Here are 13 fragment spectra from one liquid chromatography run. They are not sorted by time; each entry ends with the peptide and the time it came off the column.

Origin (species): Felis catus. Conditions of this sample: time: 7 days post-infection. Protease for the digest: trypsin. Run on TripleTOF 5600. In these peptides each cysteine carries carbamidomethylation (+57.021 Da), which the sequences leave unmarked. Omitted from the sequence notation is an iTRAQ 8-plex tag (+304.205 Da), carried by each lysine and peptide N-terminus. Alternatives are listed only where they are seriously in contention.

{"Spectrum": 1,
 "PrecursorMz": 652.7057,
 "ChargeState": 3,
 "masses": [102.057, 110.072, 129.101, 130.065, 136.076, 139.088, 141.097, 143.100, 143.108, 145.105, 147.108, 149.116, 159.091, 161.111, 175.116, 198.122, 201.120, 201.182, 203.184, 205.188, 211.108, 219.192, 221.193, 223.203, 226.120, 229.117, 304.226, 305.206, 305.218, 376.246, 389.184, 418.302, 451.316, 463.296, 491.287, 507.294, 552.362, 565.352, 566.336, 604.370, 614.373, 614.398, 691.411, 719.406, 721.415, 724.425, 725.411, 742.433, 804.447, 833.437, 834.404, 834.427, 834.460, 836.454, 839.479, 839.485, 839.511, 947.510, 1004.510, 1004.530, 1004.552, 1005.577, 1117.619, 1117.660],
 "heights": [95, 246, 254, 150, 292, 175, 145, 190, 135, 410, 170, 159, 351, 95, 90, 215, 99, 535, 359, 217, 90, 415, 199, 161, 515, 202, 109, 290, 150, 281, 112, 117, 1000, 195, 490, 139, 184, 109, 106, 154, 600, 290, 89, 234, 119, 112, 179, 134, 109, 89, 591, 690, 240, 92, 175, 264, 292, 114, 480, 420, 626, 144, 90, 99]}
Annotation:
451.32	y(1)
614.37	y(2)
742.43	y(3)
839.49	y(4)
491.29	b(1)
604.37	b(2)
719.41	b(3)
834.43	b(4)
947.51	b(5)
1004.53	b(6)
1117.62	b(7)
724.43	y(3)-H2O
725.41	y(3)-NH3
463.30	a(1)
691.41	a(3)
136.08	Y immonium
159.09	W immonium
Assignment: WLDDIGLPQYK
Posterior probability: 0.99
Eluted at 47.0 min

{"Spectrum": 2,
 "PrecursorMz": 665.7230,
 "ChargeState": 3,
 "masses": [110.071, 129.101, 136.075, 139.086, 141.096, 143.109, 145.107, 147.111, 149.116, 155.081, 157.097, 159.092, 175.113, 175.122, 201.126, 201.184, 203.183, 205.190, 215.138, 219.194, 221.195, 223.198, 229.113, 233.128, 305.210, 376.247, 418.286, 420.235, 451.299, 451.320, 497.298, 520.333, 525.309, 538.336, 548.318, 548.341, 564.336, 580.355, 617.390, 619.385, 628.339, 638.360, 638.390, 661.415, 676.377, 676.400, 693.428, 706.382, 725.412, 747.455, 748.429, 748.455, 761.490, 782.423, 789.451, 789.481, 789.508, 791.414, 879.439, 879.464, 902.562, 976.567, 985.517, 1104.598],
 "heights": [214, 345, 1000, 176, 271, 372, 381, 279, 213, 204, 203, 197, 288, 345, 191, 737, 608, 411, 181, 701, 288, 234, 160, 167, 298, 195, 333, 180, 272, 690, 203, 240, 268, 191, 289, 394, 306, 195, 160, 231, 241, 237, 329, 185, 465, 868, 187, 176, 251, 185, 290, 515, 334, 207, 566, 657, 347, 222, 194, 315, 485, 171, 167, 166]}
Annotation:
451.32	y(1)
580.36	y(2)
782.42	y(4)
879.46	y(5)
548.34	b(3)
676.40	b(5)
789.48	b(6)
902.56	b(7)
520.33	a(3)
761.49	a(6)
Assignment: SGVAGLLLTPSDEK
Posterior probability: 0.99
Eluted at 36.0 min

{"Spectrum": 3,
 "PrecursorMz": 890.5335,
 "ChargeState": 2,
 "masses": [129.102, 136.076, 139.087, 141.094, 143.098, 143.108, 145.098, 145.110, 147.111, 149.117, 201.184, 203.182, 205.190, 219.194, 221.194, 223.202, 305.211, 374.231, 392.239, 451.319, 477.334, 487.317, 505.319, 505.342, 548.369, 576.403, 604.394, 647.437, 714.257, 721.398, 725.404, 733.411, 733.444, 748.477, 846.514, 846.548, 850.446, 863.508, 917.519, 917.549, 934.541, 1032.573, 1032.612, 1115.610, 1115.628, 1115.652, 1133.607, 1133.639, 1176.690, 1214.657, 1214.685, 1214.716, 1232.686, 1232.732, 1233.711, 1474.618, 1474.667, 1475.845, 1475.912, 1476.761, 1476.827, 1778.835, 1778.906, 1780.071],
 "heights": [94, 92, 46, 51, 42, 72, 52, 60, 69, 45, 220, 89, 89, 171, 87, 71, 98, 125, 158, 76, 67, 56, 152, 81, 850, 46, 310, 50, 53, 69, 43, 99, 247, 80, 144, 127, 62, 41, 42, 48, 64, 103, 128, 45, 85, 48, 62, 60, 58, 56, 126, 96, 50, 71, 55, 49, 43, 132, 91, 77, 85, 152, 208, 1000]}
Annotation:
451.32	y(1)
548.37	y(2)
647.44	y(3)
748.48	y(4)
863.51	y(5)
934.54	y(6)
1176.69	y(8)
392.24	b(1)
505.32	b(2)
604.39	b(3)
733.44	b(4)
846.51	b(5)
917.55	b(6)
1032.57	b(7)
1133.64	b(8)
1232.69	b(9)
917.52	y(6)-NH3
487.32	b(2)-H2O
1115.63	b(8)-H2O
1214.69	b(9)-H2O
477.33	a(2)
576.40	a(3)
305.21	cleaved tag
Assignment: SLVEIADTVPK
Posterior probability: 0.99
Eluted at 35.5 min

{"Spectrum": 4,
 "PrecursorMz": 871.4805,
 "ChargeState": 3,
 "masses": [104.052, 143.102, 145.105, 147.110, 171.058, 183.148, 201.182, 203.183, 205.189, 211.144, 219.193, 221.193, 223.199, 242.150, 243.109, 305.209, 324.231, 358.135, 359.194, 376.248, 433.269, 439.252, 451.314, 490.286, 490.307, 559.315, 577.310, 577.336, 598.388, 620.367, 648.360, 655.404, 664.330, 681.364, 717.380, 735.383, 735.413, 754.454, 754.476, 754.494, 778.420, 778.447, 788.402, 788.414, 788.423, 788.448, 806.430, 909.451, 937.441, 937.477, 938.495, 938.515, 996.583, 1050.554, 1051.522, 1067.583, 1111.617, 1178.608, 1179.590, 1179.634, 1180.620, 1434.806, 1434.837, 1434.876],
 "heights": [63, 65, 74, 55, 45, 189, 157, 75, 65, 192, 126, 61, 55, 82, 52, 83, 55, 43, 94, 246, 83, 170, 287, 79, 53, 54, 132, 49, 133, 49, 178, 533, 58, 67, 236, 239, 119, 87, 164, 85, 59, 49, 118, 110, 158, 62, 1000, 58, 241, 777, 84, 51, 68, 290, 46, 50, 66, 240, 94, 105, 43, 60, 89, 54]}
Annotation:
451.31	y(1)
598.39	y(2)
655.40	y(3)
754.48	y(4)
996.58	y(6)
1111.62	y(7)
1434.84	y(10)
376.25	b(1)
433.27	b(2)
490.29	b(3)
648.36	b(5)
735.38	b(6)
806.43	b(7)
937.48	b(8)
1050.55	b(9)
1178.61	b(10)
559.32	b(4)-H2O
717.38	b(6)-H2O
788.42	b(7)-H2O
620.37	a(5)
183.15	int PL-CO
211.14	int PL
242.15	int LQ
243.11	int NQ
358.14	int DNQ
439.25	int PLLD
104.05	M immonium
Assignment: AGGSASAMLQPLLDNQVGFK
Posterior probability: 0.99
Eluted at 45.8 min

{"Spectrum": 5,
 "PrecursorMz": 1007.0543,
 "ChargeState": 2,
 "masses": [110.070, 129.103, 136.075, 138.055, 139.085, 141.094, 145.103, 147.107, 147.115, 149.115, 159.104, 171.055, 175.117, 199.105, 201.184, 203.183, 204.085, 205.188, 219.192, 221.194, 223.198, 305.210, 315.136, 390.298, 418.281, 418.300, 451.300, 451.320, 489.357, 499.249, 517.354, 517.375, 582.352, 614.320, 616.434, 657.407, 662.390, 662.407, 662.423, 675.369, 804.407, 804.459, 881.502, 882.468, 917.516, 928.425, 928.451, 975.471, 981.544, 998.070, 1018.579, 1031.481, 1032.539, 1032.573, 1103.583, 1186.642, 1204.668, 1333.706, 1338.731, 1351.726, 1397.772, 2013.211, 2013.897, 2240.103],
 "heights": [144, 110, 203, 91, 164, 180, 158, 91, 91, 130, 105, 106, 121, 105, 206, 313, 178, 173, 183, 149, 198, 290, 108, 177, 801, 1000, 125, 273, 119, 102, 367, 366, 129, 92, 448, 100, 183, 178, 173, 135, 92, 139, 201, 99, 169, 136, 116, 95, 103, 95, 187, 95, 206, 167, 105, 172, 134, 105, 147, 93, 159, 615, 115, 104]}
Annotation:
451.32	y(1)
662.41	y(3)
1338.73	y(9)
418.30	b(1)
917.52	b(5)
1032.54	b(6)
1103.58	b(7)
1351.73	b(9)
1186.64	b(8)-H2O
1333.71	b(9)-H2O
390.30	a(1)
998.07	precursor-H2O²⁺
305.21	cleaved tag
Assignment: LQEEIDATFPNK
Posterior probability: 0.99
Eluted at 38.8 min

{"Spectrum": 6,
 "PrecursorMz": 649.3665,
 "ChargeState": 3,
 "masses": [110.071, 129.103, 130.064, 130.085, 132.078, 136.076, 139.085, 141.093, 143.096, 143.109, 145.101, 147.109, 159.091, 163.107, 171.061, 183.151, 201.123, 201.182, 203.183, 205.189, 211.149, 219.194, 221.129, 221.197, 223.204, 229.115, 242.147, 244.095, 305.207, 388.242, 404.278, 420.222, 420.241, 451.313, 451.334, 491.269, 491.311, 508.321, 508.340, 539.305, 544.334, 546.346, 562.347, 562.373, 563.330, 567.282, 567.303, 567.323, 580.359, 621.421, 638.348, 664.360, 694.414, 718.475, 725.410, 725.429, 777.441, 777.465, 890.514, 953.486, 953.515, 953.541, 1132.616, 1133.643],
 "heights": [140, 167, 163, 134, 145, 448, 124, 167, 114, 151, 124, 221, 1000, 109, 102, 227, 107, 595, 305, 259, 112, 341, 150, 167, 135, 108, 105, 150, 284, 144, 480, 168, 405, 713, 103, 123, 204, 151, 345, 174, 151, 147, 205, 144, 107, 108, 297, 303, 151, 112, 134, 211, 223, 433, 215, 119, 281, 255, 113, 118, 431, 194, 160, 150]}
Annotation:
451.31	y(1)
580.36	y(2)
404.28	b(1)
491.31	b(2)
562.35	b(3)
725.41	b(4)
953.52	b(6)
563.33	y(2)-NH3
544.33	b(3)-H2O
136.08	Y immonium
159.09	W immonium
Assignment: VSAYIDWINEK
Posterior probability: 0.99
Eluted at 46.5 min

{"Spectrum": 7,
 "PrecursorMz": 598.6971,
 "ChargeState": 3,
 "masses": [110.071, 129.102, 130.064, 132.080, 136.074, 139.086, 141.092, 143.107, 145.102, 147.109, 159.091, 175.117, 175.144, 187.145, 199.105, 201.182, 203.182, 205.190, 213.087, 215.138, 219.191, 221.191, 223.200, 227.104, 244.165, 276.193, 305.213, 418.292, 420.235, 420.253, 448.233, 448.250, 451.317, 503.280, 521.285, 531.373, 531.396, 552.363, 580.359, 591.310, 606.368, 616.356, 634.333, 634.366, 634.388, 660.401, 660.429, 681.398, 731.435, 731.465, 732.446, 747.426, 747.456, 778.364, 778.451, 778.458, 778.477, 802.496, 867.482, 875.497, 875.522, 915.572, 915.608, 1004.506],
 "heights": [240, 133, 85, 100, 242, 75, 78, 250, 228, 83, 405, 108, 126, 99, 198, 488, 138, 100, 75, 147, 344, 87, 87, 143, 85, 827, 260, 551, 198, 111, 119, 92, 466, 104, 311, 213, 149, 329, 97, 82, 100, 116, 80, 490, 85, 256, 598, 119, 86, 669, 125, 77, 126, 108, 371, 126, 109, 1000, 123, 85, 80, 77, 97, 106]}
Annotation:
451.32	y(1)
552.36	y(2)
681.40	y(3)
778.46	y(4)
418.29	b(1)
531.37	b(2)
660.43	b(3)
731.47	b(4)
802.50	b(5)
915.57	b(6)
305.21	cleaved tag
Assignment: LLEAAITPETK
Posterior probability: 0.99
Eluted at 37.0 min

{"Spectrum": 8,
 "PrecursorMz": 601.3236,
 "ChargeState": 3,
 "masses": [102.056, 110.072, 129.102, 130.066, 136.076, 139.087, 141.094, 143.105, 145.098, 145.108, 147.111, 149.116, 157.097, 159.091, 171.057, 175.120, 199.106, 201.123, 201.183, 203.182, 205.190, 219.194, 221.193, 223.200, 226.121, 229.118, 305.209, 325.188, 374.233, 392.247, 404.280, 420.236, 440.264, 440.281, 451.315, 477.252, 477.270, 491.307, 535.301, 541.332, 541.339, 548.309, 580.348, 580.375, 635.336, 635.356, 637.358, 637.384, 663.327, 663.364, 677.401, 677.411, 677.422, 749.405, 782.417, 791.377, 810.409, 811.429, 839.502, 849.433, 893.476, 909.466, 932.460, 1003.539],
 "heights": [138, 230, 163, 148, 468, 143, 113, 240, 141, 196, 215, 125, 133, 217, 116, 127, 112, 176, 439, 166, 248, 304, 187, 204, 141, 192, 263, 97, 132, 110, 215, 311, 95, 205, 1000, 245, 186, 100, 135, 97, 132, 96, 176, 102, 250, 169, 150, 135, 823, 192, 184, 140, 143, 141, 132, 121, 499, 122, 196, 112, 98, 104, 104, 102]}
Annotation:
451.32	y(1)
580.35	y(2)
677.41	y(3)
893.48	y(5)
663.36	y(8)²⁺
420.24	b(1)
477.27	b(2)
663.33	b(3)
810.41	b(4)
909.47	b(5)
392.25	a(1)
635.34	a(3)
102.06	E immonium
159.09	W immonium
305.21	cleaved tag
Assignment: DGWFVESPEK
Posterior probability: 0.99
Eluted at 32.5 min

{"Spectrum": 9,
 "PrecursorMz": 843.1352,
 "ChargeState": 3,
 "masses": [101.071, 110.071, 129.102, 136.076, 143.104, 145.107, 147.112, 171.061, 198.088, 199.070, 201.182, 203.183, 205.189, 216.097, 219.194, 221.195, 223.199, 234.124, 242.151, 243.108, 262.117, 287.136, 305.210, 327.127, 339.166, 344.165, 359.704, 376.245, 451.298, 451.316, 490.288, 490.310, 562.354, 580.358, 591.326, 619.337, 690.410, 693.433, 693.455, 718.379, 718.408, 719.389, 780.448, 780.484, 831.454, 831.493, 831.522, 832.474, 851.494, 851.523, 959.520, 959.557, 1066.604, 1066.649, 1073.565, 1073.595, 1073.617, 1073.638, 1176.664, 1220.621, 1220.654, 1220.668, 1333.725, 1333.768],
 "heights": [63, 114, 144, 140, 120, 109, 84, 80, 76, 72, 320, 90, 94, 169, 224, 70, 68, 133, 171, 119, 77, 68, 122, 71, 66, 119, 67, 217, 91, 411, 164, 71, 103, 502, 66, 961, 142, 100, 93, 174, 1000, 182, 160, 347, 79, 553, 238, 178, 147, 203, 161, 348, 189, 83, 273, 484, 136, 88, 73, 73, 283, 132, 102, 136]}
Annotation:
451.32	y(1)
580.36	y(2)
693.46	y(3)
780.48	y(4)
851.52	y(5)
1066.60	y(7)
376.25	b(1)
490.29	b(2)
619.34	b(3)
718.41	b(4)
831.49	b(5)
959.56	b(6)
1073.60	b(7)
1220.65	b(8)
1333.73	b(9)
562.35	y(2)-H2O
1176.66	y(8)-H2O
719.39	y(10)-NH3²⁺
690.41	a(4)
198.09	int QS-H2O
216.10	int QS
234.12	int NF-CO
242.15	int LQ
243.11	int QN
262.12	int NF
287.14	int SQA
101.07	Q immonium
Assignment: ANEVLQNFLQSQASIEK
Posterior probability: 0.99
Eluted at 47.9 min

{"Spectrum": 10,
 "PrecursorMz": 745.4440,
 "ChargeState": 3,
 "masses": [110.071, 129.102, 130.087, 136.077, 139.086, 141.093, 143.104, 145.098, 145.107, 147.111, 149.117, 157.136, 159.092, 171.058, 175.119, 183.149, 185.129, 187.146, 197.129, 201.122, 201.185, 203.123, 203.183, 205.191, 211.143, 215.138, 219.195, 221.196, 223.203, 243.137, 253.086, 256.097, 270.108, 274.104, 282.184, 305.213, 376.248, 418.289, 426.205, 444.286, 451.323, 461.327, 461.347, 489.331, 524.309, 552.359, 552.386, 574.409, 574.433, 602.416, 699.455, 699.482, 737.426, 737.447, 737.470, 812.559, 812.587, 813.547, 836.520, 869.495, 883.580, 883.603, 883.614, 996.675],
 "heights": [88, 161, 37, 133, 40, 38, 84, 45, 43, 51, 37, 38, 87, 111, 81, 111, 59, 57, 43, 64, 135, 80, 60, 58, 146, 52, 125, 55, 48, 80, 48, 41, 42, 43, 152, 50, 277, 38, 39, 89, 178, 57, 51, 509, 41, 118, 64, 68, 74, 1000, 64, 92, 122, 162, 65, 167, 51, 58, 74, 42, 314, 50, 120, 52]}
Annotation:
451.32	y(1)
552.36	y(2)
737.45	y(4)
836.52	y(5)
376.25	b(1)
489.33	b(2)
602.42	b(3)
699.48	b(4)
812.56	b(5)
883.60	b(6)
996.68	b(7)
461.35	a(2)
574.43	a(3)
157.14	int LA-CO
183.15	int LP-CO
185.13	int LA
211.14	int LP
274.10	int GTD
282.18	int PLA
524.31	int PLALE
305.21	cleaved tag
Assignment: ALLPLALEGTDVGQTK
Posterior probability: 0.99
Eluted at 42.8 min

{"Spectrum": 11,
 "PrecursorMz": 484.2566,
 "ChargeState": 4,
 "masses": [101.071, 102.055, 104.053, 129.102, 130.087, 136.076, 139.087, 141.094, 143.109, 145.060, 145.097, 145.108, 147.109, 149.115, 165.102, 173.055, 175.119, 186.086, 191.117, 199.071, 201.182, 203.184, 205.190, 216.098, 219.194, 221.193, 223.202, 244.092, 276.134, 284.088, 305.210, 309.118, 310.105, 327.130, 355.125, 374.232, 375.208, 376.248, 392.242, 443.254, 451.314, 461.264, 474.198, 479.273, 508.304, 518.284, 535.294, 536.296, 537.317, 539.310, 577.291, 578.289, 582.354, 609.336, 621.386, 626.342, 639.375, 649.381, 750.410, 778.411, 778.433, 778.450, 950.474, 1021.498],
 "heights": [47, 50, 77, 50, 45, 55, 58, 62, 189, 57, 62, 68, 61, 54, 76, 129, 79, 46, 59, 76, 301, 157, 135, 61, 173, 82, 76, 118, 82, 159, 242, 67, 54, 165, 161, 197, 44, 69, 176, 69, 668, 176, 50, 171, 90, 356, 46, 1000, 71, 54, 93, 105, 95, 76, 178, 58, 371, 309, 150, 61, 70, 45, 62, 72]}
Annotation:
451.31	y(1)
582.35	y(2)
639.38	y(3)
392.24	b(1)
479.27	b(2)
536.30	b(3)
649.38	b(4)
778.41	b(5)
750.41	y(4)-NH3
461.26	b(2)-H2O
518.28	b(3)-H2O
508.30	a(3)
621.39	a(4)
145.06	int SG
186.09	int QG
216.10	int EN-CO
244.09	int EN
276.13	int FQ
101.07	Q immonium
102.06	E immonium
104.05	M immonium
305.21	cleaved tag
Assignment: SSGIENGAFQGMK
Posterior probability: 0.90
Eluted at 26.1 min

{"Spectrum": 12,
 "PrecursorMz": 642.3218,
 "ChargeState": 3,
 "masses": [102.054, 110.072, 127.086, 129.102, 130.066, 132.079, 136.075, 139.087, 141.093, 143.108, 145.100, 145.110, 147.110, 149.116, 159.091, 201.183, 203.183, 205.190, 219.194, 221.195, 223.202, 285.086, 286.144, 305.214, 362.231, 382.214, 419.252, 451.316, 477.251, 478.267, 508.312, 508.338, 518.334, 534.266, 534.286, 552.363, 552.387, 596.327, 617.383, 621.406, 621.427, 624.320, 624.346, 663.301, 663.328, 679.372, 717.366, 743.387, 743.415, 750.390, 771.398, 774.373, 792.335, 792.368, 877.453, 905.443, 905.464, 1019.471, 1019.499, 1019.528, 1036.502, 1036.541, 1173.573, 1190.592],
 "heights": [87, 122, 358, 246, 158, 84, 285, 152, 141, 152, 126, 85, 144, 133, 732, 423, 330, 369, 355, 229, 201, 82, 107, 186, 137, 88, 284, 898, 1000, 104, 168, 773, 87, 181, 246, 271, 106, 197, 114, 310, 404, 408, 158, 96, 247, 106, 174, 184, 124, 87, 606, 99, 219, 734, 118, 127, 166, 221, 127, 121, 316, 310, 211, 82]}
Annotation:
451.32	y(1)
552.36	y(2)
362.23	b(1)
477.25	b(2)
624.32	b(3)
771.40	b(4)
596.33	a(3)
102.05	E immonium
159.09	W immonium
Assignment: GDFFWDDGETK
Posterior probability: 0.99
Eluted at 36.6 min

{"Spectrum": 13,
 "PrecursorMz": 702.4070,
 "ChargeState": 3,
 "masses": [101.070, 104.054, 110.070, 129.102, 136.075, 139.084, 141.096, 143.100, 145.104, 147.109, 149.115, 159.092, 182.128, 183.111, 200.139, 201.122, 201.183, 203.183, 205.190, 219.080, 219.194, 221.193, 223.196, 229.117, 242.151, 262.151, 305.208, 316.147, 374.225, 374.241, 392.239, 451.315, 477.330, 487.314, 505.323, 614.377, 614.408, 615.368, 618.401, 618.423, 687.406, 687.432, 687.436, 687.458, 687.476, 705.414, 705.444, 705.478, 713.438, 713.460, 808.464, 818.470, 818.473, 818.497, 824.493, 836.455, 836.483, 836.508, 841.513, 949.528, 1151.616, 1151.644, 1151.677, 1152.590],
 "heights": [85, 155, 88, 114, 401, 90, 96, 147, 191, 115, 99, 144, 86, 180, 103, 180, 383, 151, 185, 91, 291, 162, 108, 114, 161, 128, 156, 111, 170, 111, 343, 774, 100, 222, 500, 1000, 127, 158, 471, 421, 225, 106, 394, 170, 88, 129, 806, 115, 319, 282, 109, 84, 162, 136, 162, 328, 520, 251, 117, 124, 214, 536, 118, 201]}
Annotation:
451.32	y(1)
614.38	y(2)
713.46	y(3)
841.51	y(4)
392.24	b(1)
505.32	b(2)
618.42	b(3)
705.44	b(4)
836.48	b(5)
1151.62	b(8)
824.49	y(4)-NH3
487.31	b(2)-H2O
687.44	b(4)-H2O
818.47	b(5)-H2O
477.33	a(2)
183.11	int LS-H2O
201.12	int LS
219.08	int SM
229.12	int DL
242.15	int LQ
316.15	int LSD
101.07	Q immonium
104.05	M immonium
136.08	Y immonium
Assignment: SLLSMLSDLQVYK
Posterior probability: 0.99
Eluted at 52.2 min